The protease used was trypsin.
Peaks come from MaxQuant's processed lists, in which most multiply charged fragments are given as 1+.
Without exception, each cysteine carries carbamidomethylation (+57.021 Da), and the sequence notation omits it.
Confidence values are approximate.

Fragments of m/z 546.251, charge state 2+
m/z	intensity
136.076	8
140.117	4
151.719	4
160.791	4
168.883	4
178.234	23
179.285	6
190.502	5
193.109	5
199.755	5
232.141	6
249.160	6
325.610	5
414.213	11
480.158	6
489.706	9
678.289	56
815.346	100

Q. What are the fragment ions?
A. {"136.076": "immonium Y", "232.141": "y2", "249.160": "a2", "414.213": "b3", "489.706": "y8 2+", "678.289": "y6", "815.346": "y7"}

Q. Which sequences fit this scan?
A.
1. IYHMGEEGR (0.99)

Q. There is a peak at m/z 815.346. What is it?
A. The ion y7 gives the peak at m/z 815.346; it corresponds to the last 7 residues (HMGEEGR), charge 1+.